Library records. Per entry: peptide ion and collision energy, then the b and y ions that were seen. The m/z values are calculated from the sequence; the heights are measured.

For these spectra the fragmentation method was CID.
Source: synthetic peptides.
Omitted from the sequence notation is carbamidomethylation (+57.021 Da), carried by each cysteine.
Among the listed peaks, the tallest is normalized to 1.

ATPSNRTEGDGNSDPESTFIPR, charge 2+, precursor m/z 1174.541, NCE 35
720.404(0.090) y6
857.411(0.060) b8
946.499(1.000) y8
1029.460(0.410) b10
1319.623(0.370) y12
1402.583(0.830) b14
1491.671(0.060) y14
1628.678(0.040) b16

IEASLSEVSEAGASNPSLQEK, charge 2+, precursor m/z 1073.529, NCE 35
404.214(0.080) y3
514.287(0.030) b5
515.762(0.020) y10 2+
517.298(0.060) y4
551.280(0.010) y11 2+
601.319(0.020) b6
604.330(0.040) y5
659.318(0.030) y13 2+
701.383(0.870) y6
708.852(0.020) y14 2+
730.362(0.140) b7
815.426(0.440) y7
816.889(0.110) y16 2+
829.430(0.150) b8
873.431(0.030) y17 2+
902.458(0.680) y8
916.462(0.080) b9
952.466(0.050) y19 2+
973.495(0.340) y9
1016.987(0.060) y20 2+
1030.516(1.000) y10
1045.505(0.200) b10
1101.553(0.730) y11
1116.542(0.190) b11
1173.563(0.090) b12
1230.596(0.270) y12
1244.600(0.200) b13
1317.628(0.850) y13
1331.633(0.110) b14
1416.697(0.550) y14
1445.675(0.250) b15
1542.728(0.010) b16
1545.739(0.090) y15
1629.760(0.020) b17
1632.771(0.160) y16
1742.844(0.110) b18
1745.855(0.030) y17
1870.903(0.060) b19

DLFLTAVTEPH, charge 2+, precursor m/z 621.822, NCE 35
229.118(0.115) b2
253.130(0.231) y2
327.166(0.077) y6 2+
376.187(0.385) b3
377.690(0.154) y7 2+
382.172(0.500) y3
483.220(0.808) y4
489.271(0.461) b4
507.766(0.308) y9 2+
564.308(0.269) y10 2+
582.288(1.000) y5
590.318(0.654) b5
653.325(0.615) y6
661.356(0.423) b6
754.373(0.885) y7
760.424(0.654) b7
861.472(0.769) b8
867.457(0.423) y8
990.514(0.154) b9
1014.525(0.192) y9

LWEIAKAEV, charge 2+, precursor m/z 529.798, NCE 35
247.129(0.010) y2
300.171(0.600) b2
315.695(0.020) y6 2+
318.166(0.040) y3
371.218(0.020) b6 2+
406.737(0.020) b7 2+
429.213(0.320) b3
446.261(0.130) y4
471.258(0.360) b8 2+
473.256(0.070) y8 2+
517.298(0.280) y5
542.297(0.080) b4
613.334(0.100) b5
630.382(0.330) y6
741.429(0.110) b6
759.425(1.000) y7
812.466(0.070) b7
941.509(0.250) b8
945.504(0.020) y8

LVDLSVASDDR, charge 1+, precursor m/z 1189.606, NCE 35
492.205(0.010) y4
563.242(0.020) y5
662.310(0.020) y6
749.342(0.040) y7
862.427(1.000) y8
977.453(0.040) y9

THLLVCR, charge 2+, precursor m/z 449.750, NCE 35
175.119(0.030) y1
239.114(0.500) b2
274.155(0.020) y4 2+
335.150(0.060) y2
352.198(0.360) b3
399.226(0.240) y6 2+
434.218(0.180) y3
465.282(0.060) b4
547.302(0.460) y4
564.350(0.030) b5
660.386(1.000) y5
724.381(0.020) b6

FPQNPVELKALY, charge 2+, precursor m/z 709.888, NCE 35
245.128(0.057) b2
295.165(0.184) y2
366.202(0.046) y3
373.187(0.115) b3
418.250(0.023) y7 2+
466.776(0.057) y8 2+
487.230(0.368) b4
494.297(0.356) y4
523.798(0.034) y9 2+
527.290(0.115) b9 2+
562.809(0.874) b10 2+
584.283(0.092) b5
587.827(0.126) y10 2+
607.381(0.333) y5
619.351(1.000) b11 2+
636.353(0.770) y11 2+
683.351(0.391) b6
736.424(0.184) y6
812.394(0.494) b7
835.492(0.057) y7
925.478(0.689) b8
932.545(0.828) y8
1046.588(0.264) y9
1053.573(0.471) b9
1124.610(0.299) b10
1174.647(0.092) y10
1237.694(0.080) b11
1271.699(0.011) y11

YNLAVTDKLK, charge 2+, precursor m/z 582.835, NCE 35
260.197(0.070) y2
278.114(0.670) b2
387.740(0.020) y7 2+
388.292(0.220) y3
391.198(0.290) b3
444.282(0.210) y8 2+
462.235(0.180) b4
501.303(0.190) y9 2+
503.319(0.110) y4
561.303(0.170) b5
604.366(0.580) y5
662.351(0.020) b6
703.435(0.740) y6
774.472(1.000) y7
777.378(0.130) b7
887.556(0.650) y8
905.473(0.050) b8
1001.599(0.060) y9
1018.557(0.210) b9

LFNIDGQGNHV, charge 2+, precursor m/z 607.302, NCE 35
255.145(0.032) y2
261.160(0.202) b2
306.148(0.021) y6 2+
369.188(0.032) y3
375.203(0.638) b3
420.204(0.032) y8 2+
426.210(0.245) y4
477.225(0.160) y9 2+
488.287(0.255) b4
548.762(0.202) b10 2+
550.760(0.181) y10 2+
554.268(0.064) y5
611.290(0.021) y6
660.335(0.032) b6
726.317(1.000) y7
788.394(0.085) b7
839.401(0.309) y8
845.415(0.021) b8
953.444(0.776) y9
959.458(0.021) b9
1100.512(0.011) y10

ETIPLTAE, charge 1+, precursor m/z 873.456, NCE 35
320.145(0.020) y3
441.234(0.010) b4
530.282(1.000) y5
554.318(0.030) b5
643.366(0.050) y6
655.366(0.080) b6
726.403(0.100) b7

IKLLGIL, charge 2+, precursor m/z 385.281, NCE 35
132.102(0.330) y1
242.186(0.200) b2
245.186(0.040) y2
263.192(0.010) b5 2+
302.207(0.180) y3
319.734(0.080) b6 2+
328.739(0.060) y6 2+
355.270(0.070) b3
415.292(0.040) y4
468.354(0.370) b4
525.376(0.060) b5
528.376(0.270) y5
638.460(1.000) b6
656.471(0.360) y6

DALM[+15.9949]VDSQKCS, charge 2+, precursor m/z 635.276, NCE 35
187.071(0.030) b2
266.081(0.440) y2
300.155(0.150) b3
362.650(0.040) y6 2+
394.175(0.400) y3
412.184(0.020) y7 2+
447.191(0.430) b4
485.702(0.060) y8 2+
502.740(0.160) b9 2+
522.234(0.120) y4
542.244(0.580) y9 2+
546.259(0.430) b5
577.763(0.240) y10 2+
582.755(1.000) b10 2+
609.266(0.400) y5
661.286(0.250) b6
724.293(0.620) y6
748.318(0.140) b7
823.361(0.500) y7
876.377(0.590) b8
970.397(0.300) y8
1004.472(0.850) b9
1083.481(0.030) y9
1164.502(0.020) b10

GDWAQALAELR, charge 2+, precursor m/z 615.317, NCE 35
175.119(0.030) y1
288.203(0.320) y2
301.187(0.010) y5 2+
359.135(0.180) b3
400.735(0.020) y7 2+
417.246(0.630) y3
430.172(0.340) b4
436.253(0.010) y8 2+
488.283(1.000) y4
529.293(0.300) y9 2+
558.231(0.270) b5
586.807(0.070) y10 2+
601.367(0.570) y5
629.268(0.260) b6
672.404(0.680) y6
742.352(0.630) b7
800.462(0.830) y7
813.389(0.500) b8
871.500(0.250) y8
942.432(0.300) b9
1055.516(0.290) b10
1057.579(0.020) y9